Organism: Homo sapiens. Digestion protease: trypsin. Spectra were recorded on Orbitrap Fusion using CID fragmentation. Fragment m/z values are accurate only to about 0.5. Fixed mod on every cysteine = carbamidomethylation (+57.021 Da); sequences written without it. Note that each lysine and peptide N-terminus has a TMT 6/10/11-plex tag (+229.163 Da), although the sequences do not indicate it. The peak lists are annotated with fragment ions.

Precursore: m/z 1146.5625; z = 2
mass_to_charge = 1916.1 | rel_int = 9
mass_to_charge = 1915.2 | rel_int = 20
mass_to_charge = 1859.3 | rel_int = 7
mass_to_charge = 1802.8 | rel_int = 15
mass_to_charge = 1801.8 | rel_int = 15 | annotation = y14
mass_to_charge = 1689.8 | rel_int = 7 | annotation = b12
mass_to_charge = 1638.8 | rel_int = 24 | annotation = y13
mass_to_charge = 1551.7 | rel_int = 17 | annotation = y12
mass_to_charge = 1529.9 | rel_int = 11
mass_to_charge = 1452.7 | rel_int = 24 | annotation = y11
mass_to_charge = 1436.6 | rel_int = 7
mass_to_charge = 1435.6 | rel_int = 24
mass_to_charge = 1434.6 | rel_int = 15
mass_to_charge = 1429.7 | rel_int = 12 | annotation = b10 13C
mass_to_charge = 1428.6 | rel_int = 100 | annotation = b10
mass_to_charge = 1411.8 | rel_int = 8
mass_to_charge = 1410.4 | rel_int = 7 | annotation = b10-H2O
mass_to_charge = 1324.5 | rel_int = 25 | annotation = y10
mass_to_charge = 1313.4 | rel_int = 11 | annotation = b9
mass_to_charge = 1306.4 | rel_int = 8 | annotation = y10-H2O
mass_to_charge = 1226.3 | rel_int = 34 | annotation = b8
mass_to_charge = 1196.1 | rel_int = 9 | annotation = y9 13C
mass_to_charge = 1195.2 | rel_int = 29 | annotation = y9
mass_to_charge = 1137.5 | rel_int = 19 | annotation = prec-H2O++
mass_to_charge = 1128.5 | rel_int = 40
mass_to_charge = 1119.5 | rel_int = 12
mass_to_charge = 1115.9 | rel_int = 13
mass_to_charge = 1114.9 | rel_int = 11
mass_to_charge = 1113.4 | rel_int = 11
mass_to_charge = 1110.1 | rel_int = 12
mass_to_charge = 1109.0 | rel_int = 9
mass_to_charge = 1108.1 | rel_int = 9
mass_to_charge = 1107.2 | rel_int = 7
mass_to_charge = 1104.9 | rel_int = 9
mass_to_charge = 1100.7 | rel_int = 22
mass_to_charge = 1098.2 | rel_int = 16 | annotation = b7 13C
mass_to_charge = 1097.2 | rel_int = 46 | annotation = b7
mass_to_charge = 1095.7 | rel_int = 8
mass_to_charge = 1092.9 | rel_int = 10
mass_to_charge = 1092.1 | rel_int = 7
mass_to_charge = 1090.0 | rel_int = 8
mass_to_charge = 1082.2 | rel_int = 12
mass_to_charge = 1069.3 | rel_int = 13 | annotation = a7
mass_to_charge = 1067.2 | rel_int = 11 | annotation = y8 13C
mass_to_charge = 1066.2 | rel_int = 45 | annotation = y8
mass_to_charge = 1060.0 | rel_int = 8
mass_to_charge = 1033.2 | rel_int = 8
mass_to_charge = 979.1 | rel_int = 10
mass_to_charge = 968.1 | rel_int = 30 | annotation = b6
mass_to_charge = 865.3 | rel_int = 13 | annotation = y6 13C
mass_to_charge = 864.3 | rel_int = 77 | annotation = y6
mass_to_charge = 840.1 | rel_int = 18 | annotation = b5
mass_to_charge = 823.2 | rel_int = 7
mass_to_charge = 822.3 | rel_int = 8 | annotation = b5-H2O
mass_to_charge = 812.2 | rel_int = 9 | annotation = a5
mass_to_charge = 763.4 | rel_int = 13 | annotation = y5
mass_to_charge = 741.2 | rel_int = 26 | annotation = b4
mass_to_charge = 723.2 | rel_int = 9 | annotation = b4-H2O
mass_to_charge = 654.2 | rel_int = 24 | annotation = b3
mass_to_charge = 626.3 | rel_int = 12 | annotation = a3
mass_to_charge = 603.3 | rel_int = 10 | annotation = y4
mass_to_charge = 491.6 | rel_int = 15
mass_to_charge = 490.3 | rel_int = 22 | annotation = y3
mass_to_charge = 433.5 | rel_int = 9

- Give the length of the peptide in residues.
  Number of residues: 16.

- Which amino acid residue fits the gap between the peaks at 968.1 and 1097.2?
  The two peaks differ by 129.1; this matches glutamate (E), residue mass 129.0.

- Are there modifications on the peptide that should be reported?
  No reportable modification.

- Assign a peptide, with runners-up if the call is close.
  FNYSVQEESDTCLGGK
How sure: 0.99

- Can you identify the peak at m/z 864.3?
  What appears at m/z 864.3 is y6, namely the last 6 residues (TCLGGK), charge 1+.

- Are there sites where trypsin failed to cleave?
  No, none.